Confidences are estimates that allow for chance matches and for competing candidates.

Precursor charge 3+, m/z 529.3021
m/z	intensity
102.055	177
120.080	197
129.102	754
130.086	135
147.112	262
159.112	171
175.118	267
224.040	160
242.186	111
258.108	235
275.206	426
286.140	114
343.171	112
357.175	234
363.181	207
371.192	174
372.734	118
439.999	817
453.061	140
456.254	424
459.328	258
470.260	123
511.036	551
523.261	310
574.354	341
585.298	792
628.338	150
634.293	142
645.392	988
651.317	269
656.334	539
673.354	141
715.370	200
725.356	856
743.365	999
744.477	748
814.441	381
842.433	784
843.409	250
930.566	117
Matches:
1. RGEIEASVVADAIKK (99%)
PTMs: none
Calculated monoisotopic mass: 1584.8835 Da
Precursor mass error: +0.6 ppm
Explained intensity: 70%
Cleavages seen: 11 of 14
Residues the ladder does not order: R1-E3, A12-I13
Assigned peaks: 102.055 Imm-E, 129.102 y1-H2O, 130.086 y1-NH3, 147.112 y1, 242.186 IK internal, 258.108 ADA internal, 275.206 y2, 286.140 VAD internal, 343.171 b3, 357.175 VADA internal, 363.181 b7-H2O^2, 371.192 ADAI internal, 372.734 y7^2, 456.254 b4, 459.328 y4, 574.354 y5, 585.298 b5, 628.338 a6, 645.392 y6, 656.334 b6, 715.370 a7, 725.356 b7-H2O, 743.365 b7, 814.441 a8, 842.433 b8, 930.566 y9

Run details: The enzyme used for digestion was trypsin. Spectra were acquired on Q Exactive HF.